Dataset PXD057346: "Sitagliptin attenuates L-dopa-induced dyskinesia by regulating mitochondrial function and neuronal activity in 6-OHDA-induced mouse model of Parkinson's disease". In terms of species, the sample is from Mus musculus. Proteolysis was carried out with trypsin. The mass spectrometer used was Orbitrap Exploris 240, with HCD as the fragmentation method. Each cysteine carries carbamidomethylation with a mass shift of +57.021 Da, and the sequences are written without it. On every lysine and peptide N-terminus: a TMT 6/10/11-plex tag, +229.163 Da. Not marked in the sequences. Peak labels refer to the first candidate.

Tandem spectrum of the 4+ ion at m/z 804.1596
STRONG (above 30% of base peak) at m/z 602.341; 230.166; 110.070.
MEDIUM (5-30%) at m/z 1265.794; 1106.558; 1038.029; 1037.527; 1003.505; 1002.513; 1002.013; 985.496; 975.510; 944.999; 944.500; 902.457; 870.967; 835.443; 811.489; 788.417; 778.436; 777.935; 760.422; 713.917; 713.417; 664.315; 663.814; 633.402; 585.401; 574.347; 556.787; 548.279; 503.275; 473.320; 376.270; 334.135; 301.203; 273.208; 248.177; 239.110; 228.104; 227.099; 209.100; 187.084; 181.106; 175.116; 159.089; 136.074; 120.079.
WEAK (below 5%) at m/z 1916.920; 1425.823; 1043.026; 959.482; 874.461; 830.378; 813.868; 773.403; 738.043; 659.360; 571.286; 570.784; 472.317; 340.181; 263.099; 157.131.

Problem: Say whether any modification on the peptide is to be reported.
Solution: Yes; oxidation on W2.

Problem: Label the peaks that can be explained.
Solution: y1 +R = 175.116; y4 +LAI = 472.317; y5 +L = 585.401; y7 +PE = 811.489; y9 +PK = 1265.794; y9(2+) = 633.402; y10 +C = 1425.823; y10(2+) = 713.417; y11(2+) +E = 777.935; y12(2+) +D = 835.443; y13(2+) +A = 870.967; y14(2+) +F = 944.500; y15(2+) +D = 1002.013; y16(2+) +A = 1037.527; b1 +A = 301.203; b2 +W(ox) = 503.275; b3 +V = 602.341; b4 +W = 788.417; b5 +N = 902.457; b6 +T = 1003.505; b7(2+) +H = 570.784; b9(2+) +AD = 663.814; b12(2+) +FAD = 830.378; b6-H2O = 985.496; a1 = 273.208; a3 = 574.347; a4 = 760.422; a5 = 874.461; a6 = 975.510; int. HA-CO = 181.106; int. HA = 209.100; int. PE = 227.099; int. TH = 239.110; int. DF = 263.099; int. ADF = 334.135; int. PEL = 340.181; imm. H = 110.070; imm. F = 120.079; imm. W = 159.089; whole tag = 230.166; b7(2+) 13C = 571.286; b9(2+) 13C = 664.315; y10(2+) 13C = 713.917; y11(2+) 13C = 778.436; y15(2+) 13C = 1002.513; y16(2+) 13C = 1038.029

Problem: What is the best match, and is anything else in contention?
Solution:
1. AW(ox)VWNTHADFADECPKPELLAIR (90%)

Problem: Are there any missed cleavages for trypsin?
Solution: No.